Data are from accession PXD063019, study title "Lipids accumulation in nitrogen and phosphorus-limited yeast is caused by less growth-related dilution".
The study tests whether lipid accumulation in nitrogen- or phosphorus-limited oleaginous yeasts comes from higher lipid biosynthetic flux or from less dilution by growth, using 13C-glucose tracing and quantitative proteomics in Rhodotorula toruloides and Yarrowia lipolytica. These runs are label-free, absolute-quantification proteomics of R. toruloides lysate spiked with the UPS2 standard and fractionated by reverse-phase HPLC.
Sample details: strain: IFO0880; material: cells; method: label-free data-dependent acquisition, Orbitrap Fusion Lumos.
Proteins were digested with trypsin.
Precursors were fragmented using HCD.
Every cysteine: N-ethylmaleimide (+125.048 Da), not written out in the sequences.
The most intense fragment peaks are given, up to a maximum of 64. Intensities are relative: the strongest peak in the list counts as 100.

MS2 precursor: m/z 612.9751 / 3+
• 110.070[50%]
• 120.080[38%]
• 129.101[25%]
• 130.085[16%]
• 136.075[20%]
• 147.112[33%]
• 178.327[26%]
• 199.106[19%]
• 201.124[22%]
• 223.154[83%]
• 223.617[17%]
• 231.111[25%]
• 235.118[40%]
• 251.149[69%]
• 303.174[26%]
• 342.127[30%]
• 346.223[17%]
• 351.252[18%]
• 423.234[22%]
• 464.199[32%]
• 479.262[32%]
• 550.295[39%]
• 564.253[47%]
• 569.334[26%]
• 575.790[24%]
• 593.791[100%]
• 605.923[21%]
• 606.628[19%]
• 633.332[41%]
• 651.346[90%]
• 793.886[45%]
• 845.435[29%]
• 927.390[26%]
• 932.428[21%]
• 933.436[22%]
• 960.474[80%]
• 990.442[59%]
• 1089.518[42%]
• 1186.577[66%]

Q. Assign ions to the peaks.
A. [(110.070, "immonium H"), (120.080, "immonium F"), (129.101, "y1-H2O"), (130.085, "y1-NH3"), (147.112, "y1"), (199.106, "int. TP"), (223.154, "a2"), (251.149, "b2"), (342.127, "int. PED"), (346.223, "b3-H2O"), (423.234, "y7++"), (479.262, "b4"), (550.295, "b5"), (569.334, "y5"), (593.791, "y10++"), (633.332, "b6-H2O"), (651.346, "b6"), (793.886, "y14++"), (960.474, "y8"), (1089.518, "y9"), (1186.577, "y10")]

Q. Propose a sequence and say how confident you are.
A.
  HILN[Deamidated]ATPEDFETHAIK (98%)